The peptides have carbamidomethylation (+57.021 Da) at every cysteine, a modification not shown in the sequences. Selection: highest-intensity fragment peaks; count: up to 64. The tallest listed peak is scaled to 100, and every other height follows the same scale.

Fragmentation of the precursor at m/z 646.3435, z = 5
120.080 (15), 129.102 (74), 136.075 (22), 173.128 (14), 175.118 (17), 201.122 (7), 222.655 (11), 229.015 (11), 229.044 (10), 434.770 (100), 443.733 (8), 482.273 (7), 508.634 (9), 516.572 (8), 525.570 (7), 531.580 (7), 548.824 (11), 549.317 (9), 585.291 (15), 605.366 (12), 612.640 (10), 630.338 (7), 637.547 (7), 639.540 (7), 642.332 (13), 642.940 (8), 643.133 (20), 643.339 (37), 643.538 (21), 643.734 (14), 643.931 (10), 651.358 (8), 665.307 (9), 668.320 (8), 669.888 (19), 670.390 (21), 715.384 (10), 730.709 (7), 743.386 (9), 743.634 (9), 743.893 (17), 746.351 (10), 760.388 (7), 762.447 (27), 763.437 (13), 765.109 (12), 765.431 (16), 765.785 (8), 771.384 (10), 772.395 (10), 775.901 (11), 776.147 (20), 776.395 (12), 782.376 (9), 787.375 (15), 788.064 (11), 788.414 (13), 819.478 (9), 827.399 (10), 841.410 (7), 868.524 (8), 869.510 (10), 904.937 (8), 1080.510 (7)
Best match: KEDAANNYARGHYTIGKEIIDPVLDRIR
Confidence: good
Error: -1.1 ppm
Explained intensity: 29%
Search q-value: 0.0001
Order taken from the database: K1-Y13, T14-I15, G16-K17, I20-D21, P22-D25, R26-I27
Assignments: 175.118 is y1, 222.655 is y3 2+, 434.770 is y7 2+, 548.824 is y9 2+, 605.366 is y10 2+, 669.888 is y11 2+, 762.447 is y13 2+, 508.634 is y13 3+, 869.510 is y15 2+, 642.940 is precursor-NH3 5+, 136.075 is Imm-Y, 670.390 is y11 2+ iso1

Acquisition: In terms of species, the sample is from Homo sapiens. Experimental condition: material: frontal cortex; clinical group: Alzheimer's disease. Digestion: Lys-N. Setup: Orbitrap Eclipse, HCD.